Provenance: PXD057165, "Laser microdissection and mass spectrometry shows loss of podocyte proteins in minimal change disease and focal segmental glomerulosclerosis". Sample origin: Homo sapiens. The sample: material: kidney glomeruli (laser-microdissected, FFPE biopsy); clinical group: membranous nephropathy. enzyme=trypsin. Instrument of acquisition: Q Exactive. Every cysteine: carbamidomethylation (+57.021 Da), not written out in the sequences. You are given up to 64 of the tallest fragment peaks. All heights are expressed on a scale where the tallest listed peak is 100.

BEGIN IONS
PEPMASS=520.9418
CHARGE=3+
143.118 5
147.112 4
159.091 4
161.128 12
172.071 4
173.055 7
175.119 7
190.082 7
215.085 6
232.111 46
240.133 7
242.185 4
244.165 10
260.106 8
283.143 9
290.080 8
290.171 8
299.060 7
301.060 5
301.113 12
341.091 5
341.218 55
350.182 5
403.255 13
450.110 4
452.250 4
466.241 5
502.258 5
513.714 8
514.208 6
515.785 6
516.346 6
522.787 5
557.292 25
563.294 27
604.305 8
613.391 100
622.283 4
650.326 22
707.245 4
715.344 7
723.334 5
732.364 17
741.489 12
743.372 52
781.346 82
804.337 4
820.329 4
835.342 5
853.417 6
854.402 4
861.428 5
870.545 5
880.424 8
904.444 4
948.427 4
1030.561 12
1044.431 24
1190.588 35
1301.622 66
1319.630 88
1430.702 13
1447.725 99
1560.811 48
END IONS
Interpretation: LKECCEKPLLEK(+14.02) (prob. 60%) / LKECCEKPLLE(+14.02)K (prob. 30%)
Protein: Albumin (ALB, P02768) | Organism: Homo sapiens | Neutral mass: 1559.804 Da
Assigned peaks under the best match:
| m/z | ion |
|---|---|
| 143.118 | y1-H2O+ |
| 161.128 | y1+ |
| 242.185 | b2+ |
| 290.080 | int EC |
| 290.171 | y2+ |
| 403.255 | y3+ |
| 450.110 | int ECC |
| 515.785 | y8++ |
| 613.391 | y5+ |
| 741.489 | y6+ |
| 820.329 | b6+ |
| 948.427 | b7+ |
| 1030.561 | y8+ |
| 1190.588 | y9+ |
| 1301.622 | y10-H2O+ |
| 1319.630 | y10+ |
| 1430.702 | y11-NH3+ |
| 1447.725 | y11+ |
| 1560.811 | parent+ |